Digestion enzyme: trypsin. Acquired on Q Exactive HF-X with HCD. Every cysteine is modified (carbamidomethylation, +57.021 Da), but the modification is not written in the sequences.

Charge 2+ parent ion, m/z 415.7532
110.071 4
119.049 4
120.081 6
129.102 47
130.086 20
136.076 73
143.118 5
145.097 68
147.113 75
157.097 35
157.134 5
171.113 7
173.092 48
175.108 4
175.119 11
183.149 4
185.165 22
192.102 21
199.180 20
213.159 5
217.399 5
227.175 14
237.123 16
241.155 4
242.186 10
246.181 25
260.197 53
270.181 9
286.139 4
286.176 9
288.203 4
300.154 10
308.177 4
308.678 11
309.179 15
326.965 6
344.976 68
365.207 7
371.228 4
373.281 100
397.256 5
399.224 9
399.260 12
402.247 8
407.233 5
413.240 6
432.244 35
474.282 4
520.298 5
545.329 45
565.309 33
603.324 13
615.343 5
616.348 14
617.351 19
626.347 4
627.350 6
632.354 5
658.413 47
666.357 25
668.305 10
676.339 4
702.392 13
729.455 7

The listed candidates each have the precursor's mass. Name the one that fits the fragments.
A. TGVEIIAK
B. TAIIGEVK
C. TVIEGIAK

Best fit: B
Compare the matched b and y ions: 2 for A, 9 for B and 2 for C.

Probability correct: 99%
Peak annotations: 129.10 (y1-H2O), 130.09 (y1-NH3), 145.10 (a2), 147.11 (y1), 173.09 (b2), 246.18 (y2), 286.14 (internal GEV), 286.18 (b3), 300.15 (internal IGE), 399.22 (internal IGEV), 399.26 (b4), 413.24 (internal IIGE), 432.24 (y4), 545.33 (y5), 658.41 (y6), 729.46 (y7)